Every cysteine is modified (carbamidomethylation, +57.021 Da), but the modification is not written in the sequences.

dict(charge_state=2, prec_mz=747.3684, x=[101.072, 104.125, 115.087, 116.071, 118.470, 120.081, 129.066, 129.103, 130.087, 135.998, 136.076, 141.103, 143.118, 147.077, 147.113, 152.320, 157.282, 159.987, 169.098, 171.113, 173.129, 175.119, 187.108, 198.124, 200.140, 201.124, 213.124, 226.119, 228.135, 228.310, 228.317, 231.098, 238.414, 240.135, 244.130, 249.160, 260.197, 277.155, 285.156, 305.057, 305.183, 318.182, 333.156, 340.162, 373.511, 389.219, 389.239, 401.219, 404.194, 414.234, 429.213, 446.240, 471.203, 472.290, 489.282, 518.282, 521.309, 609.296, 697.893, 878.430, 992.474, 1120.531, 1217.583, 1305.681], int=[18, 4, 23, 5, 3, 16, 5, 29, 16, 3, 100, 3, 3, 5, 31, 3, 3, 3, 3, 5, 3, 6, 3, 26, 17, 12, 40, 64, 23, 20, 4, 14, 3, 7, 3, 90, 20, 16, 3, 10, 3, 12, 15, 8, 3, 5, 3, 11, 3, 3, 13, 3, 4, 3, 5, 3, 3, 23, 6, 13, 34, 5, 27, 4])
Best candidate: YLPQNMTQEELK
ID confidence: 0.99
Other possibilities: n/a
Mods: none; Precursor error: -0.6 ppm; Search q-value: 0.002; Protein: ELAV-like protein 2 (Elavl2, Q60899); Protein positions: 45-56; Organism: Mus musculus; Measured neutral mass: 1492.722 Da; Peptide ends: one end was not made by the enzyme; Order not fixed by the main ion series: Y1-L2, M6-Q8
Explained peaks:
101.072,immonium Q
129.103,y1-18
130.087,y1-17
136.076,immonium Y
147.113,y1
198.124,int PQ-28
226.119,int PQ
249.160,a2
260.197,y2
277.155,b2
340.162,int PQN
389.239,y3
471.203,int PQNM
518.282,y4
609.296,y10^2
878.430,y7
992.474,y8
1120.531,y9
1217.583,y10

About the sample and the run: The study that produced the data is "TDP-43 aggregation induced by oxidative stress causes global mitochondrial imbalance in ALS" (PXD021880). Material from Mus musculus was analysed. The proteins had been digested by trypsin. The mass spectrometer used for acquisition was Q Exactive HF. Peaks come from MaxQuant's processed lists, in which most multiply charged fragments are given as 1+.